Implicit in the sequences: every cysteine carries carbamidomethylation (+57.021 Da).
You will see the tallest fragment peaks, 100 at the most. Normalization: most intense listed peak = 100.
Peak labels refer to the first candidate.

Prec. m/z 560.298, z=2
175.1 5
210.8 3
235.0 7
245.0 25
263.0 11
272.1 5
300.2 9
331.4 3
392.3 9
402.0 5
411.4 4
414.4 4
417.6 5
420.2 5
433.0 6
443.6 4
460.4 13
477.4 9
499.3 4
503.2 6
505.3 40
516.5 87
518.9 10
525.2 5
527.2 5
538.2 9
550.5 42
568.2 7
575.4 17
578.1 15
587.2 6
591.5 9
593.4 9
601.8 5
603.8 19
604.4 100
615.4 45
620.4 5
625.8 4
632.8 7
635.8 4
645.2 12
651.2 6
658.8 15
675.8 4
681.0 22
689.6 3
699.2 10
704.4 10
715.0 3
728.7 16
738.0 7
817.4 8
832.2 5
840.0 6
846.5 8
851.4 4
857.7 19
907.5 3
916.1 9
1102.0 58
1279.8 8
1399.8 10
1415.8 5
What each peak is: y4 516.5, y5 +V 615.4, y6 +L 728.7, y7 +E 857.7, b3 +DFE 392.3, b4 +L 505.3, b5 +V 604.4, a4 477.4
Top candidate: DFELVPMLR - confident, 99%
Modifications: none
Chemical formula: C51H82N12O14S
Matched intensity: 39%
Backbone bonds with an ion: 4 of 8
Protein: TonB-dependent receptor (dnl_16600, A0A975GFK3)
Species: Desulfonema limicola
Precursor neutral mass: 1118.581 Da
Stretches of unproven order: D1-F2, P6-R9

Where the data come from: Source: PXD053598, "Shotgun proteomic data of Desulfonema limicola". The sample under study is from Desulfonema limicola str. Jadebusen. Experimental condition: strain: Jadebusen; material: cells; extract: whole-cell urea/thiourea lysate, tryptic in-solution digest (shotgun). For digestion, trypsin was used. Spectra from Bruker Daltonics amaZon series. Expect fragment mass errors of up to 0.5 m/z.